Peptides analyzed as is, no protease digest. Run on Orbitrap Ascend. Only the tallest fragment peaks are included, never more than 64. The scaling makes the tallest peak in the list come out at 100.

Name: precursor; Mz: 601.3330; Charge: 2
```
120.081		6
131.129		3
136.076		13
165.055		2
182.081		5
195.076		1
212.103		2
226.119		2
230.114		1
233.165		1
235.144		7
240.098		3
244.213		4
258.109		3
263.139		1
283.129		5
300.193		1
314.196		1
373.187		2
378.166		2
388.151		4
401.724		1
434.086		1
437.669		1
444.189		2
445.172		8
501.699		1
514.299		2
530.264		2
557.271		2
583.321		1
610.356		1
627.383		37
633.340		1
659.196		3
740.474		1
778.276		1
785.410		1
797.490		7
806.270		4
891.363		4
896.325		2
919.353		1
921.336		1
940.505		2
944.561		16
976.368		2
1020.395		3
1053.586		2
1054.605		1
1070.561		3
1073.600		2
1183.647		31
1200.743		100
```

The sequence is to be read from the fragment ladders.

Neutral mass 1200.651 Da (precursor m/z 601.3330, 2+).

y ions in order from the C-terminus, measured from water plus a proton (19.018):
y ion 627.383: +608.365 = an open gap
y ion 740.474: +113.091 = L/I
y ion 797.490: +57.016 = G
y ion 944.561: +147.071 = F
y ion 1073.600: +129.039 = E
Subtract the last y ion from the whole peptide (MH+): 128.06 = Q

b fragments, read from the N-terminus, starting with one proton (1.007):
b2 258.109: +257.102 = maybe A + W, or E + Q; order not shown
b ion 1070.561: +812.452 = an open gap
Delta mass, final b ion to full peptide (MH+ minus water): 113.09 = L/I

b 1070.561 plus y 627.383 differs from the neutral mass plus two protons by 495.28 = an open gap

These singly charged ions give only part of the sequence: QEFGL[495.28]L. Mass does not tell L from I, so L stands for either.

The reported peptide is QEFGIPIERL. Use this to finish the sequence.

495.28: PIER, 495.281 by calculation
Peptide mass: 1200.650 Da (calculated).

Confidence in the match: 0.99
Labelled peaks: Imm-F (120.081), a2+ (230.114), b2-H2O+ (240.098), b2+ (258.109), y5++ (314.196), b3-NH3+ (388.151), b4-H2O+ (444.189), b4-NH3+ (445.172), b5-H2O+ (557.271), y5-NH3+ (610.356), y5+ (627.383), y6+ (740.474), y7+ (797.490), y8+ (944.561), b9+ (1070.561), y9+ (1073.600)